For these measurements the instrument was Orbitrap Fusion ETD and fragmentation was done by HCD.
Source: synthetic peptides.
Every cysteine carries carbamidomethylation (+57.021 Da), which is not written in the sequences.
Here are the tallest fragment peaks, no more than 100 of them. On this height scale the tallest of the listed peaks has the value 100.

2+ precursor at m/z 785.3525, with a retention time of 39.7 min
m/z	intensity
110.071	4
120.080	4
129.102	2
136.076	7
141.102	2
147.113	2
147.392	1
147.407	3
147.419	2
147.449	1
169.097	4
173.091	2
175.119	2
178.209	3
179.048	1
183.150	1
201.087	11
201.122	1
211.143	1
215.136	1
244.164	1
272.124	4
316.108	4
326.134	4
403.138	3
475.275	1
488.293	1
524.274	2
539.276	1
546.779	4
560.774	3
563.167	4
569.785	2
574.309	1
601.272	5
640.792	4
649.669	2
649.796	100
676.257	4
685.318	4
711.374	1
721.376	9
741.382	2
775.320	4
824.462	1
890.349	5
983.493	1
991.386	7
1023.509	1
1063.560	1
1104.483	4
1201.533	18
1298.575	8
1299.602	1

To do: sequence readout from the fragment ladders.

The uncharged mass of the precursor at m/z 785.3525 (2+) is 1568.690 Da.

y ions, from the C-terminus, starting at water plus a proton (19.018):
y1 179.048: +160.030 = C(+57.02)
y2 316.108: +137.060 = H
y3 403.138: +87.030 = S
y4 563.167: +160.029 = C(+57.02)
y5 676.257: +113.090 = L/I
y6 775.320: +99.063 = V
y7 890.349: +115.029 = D
y8 991.386: +101.037 = T
y9 1104.483: +113.097 = L/I
y10 1201.533: +97.050 = P
y11 1298.575: +97.042 = P
From: last y ion; to: whole peptide (MH+); difference: 271.12 = a mass that would fit D + R

Reading the b ions from the N-terminus, with a proton (1.007) as the start:
b2 201.087: +200.080 = a mass that would fit A + E
b3 272.124: +71.037 = A

What the steps support is <200.080>APPLTDVLCSHC; they leave the rest open. Any L could be I.

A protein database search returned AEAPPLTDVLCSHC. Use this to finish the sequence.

The gap of 200.080 is AE, calculated 200.080.
Calculated mass 1568.696 Da; observed 1568.690 Da.

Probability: 99%
Explained peaks: 649.796 [y11²⁺], 1201.533 [y10], 201.087 [b2], 1298.575 [y11], 991.386 [y8], 601.272 [y10²⁺], 890.349 [y7], 316.108 [y2], 563.167 [y4], 685.318 [y12²⁺], 272.124 [b3], 110.071 [imm. H], 169.097 [internal AP], 640.792 [y11-H2O²⁺], 1104.483 [y9], 676.257 [y5], 775.320 [y6], 403.138 [y3], 173.091 [a2], 141.102 [internal AP-CO], 524.274 [internal PPLTD], 183.150 [internal PL-CO], 179.048 [y1], 211.143 [internal PL], 215.136 [internal LT]